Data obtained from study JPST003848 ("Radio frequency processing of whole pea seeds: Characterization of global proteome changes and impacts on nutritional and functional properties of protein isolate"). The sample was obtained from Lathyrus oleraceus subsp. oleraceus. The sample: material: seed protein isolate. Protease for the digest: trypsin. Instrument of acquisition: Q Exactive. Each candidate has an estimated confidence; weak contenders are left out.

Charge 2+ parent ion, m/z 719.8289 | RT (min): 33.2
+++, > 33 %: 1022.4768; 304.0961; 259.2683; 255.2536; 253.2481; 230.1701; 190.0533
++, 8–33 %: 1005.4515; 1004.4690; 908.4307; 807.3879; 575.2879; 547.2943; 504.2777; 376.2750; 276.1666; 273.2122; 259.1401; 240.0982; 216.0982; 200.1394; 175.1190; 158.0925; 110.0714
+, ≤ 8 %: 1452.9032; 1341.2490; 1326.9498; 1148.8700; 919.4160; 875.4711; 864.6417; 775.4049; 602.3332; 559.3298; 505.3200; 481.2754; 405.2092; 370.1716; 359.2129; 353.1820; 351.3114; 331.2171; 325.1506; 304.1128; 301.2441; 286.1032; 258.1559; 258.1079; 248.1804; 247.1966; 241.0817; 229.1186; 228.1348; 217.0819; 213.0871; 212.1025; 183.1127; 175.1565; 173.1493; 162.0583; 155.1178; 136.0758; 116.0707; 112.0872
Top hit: [+42.0106]-M[+15.9949]NLNTSSEVETR, 99%
Calculated monoisotopic mass: 1437.6406 Da
Precursor mass error: +1.9 ppm
Explained intensity: 37%
Cleavages seen: 9 of 11
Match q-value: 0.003
Observed mass: 1437.643 Da
Stretches of unproven order: S6-E8
Assigned peaks: 112.0872: imm(R-17) | 158.0925: y1-17 | 162.0583: a1 | 175.1190: y1 | 190.0533: b1 | 240.0982: b2-64 | 258.1559: y2-18 | 259.1401: y2-17 | 276.1666: y2 | 286.1032: SSE-18 internal | 304.0961: b2 | 304.1128: SSE internal | 353.1820: b3-64 | 405.2092: y3 | 504.2777: y4 | 807.3879: y7 | 908.4307: y8 | 1004.4690: y9-18 | 1005.4515: y9-17 | 1022.4768: y9